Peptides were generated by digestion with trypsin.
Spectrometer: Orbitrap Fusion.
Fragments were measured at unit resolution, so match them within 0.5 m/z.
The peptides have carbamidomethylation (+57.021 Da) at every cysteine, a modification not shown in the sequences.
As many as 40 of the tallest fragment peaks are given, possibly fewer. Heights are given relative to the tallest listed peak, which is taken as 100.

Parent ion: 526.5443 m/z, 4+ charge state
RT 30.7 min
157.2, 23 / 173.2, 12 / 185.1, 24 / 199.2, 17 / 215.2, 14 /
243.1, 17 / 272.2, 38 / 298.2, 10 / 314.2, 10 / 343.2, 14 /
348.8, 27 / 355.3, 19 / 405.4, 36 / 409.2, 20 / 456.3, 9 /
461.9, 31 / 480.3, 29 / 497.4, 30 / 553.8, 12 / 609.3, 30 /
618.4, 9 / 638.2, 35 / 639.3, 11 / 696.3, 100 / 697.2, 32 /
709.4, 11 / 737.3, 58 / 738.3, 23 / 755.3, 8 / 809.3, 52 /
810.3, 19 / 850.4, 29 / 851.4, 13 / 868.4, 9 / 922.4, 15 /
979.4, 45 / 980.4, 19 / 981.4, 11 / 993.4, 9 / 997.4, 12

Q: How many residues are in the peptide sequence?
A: Peptide length = 19 residues.

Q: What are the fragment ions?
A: 157.2: y1-H2O | 173.2: a2 | 272.2: y2 | 348.8: y6++ | 405.4: y7++ | 409.2: y3 | 461.9: y8++ | 480.3: y4 | 497.4: y9++ | 553.8: y10++ | 609.3: y5 | 618.4: y11++ | 696.3: y6 | 697.2: y6 M+1 | 737.3: b7-H2O | 738.3: b7-H2O M+1 | 755.3: b7 | 809.3: y7 | 810.3: y7 M+1 | 850.4: b8-H2O | 851.4: b8-H2O M+1 | 868.4: b8 | 922.4: y8 | 993.4: y9

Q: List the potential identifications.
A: EAAIRDVLELALLSEAHPR [0.99]

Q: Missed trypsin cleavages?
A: It contains 1, located after R5.

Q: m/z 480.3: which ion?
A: m/z 480.3 is assigned as y4, that is, the last 4 residues (AHPR), charge 1+.